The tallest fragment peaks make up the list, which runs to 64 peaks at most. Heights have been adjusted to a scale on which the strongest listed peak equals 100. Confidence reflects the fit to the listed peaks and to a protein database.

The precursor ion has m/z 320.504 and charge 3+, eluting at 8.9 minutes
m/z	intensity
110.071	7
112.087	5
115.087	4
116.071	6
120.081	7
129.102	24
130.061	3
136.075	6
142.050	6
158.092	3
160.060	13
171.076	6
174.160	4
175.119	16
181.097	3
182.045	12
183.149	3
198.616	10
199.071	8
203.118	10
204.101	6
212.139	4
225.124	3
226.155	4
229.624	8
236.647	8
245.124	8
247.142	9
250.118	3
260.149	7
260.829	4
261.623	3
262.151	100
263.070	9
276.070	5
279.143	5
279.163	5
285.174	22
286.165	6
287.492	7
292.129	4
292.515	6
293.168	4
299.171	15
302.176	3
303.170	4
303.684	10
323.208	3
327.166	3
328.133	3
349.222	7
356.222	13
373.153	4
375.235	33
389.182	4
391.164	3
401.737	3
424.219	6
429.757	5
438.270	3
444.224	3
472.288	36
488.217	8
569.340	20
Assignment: DM(+15.99)KPPISR
Chance of being right: 0.95
Calculated monoisotopic mass: 958.4906 Da; Explained intensity: 55%; Bonds covered: 6 of 7; Source protein: SR-related and CTD-associated factor 4 (SCAF4, O95104); Residues: 16-23; Organism: Homo sapiens; Residues whose order the peaks leave open: D1-M2
Marked peaks:
110.071	7	unknown
112.087	5	immonium R-NH3
115.087	4	unknown
116.071	6	unknown
120.081	7	unknown
129.102	24	unknown
130.061	3	unknown
136.075	6	unknown
142.050	6	unknown
158.092	3	y1-NH3
160.060	13	unknown
171.076	6	unknown
174.160	4	unknown
175.119	16	y1
181.097	3	unknown
182.045	12	unknown
183.149	3	unknown
198.616	10	unknown
199.071	8	b2-CH4SO
203.118	10	unknown
204.101	6	unknown
212.139	4	unknown
225.124	3	unknown
226.155	4	int. KP
229.624	8	unknown
236.647	8	y4^2
245.124	8	y2-NH3
247.142	9	unknown
250.118	3	unknown
260.149	7	unknown
260.829	4	unknown
261.623	3	unknown
262.151	100	y2
263.070	9	b2
276.070	5	unknown
279.143	5	unknown
279.163	5	unknown
285.174	22	y5^2
286.165	6	unknown
287.492	7	unknown
292.129	4	unknown
292.515	6	unknown
293.168	4	unknown
299.171	15	parent-CH4SO^3
302.176	3	unknown
303.170	4	unknown
303.684	10	unknown
323.208	3	int. KPP
327.166	3	b3-CH4SO
328.133	3	unknown
349.222	7	y6^2
356.222	13	unknown
373.153	4	b3-H2O
375.235	33	y3
389.182	4	unknown
391.164	3	b3
401.737	3	unknown
424.219	6	b4-CH4SO
429.757	5	unknown
438.270	3	unknown
444.224	3	unknown
472.288	36	y4
488.217	8	b4
569.340	20	y5

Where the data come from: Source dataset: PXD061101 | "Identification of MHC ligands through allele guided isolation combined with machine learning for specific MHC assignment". The sample was taken from Homo sapiens. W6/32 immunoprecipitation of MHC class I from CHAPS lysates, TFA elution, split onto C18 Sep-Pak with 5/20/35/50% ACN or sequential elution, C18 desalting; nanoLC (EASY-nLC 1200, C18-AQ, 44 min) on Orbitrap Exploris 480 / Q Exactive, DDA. Conditions of this sample: strain: LP-1; material: cell line MHC class I immunopeptides; extract: 35% acetonitrile C18 elution. Digestion enzyme: none used. Fragmentation by HCD.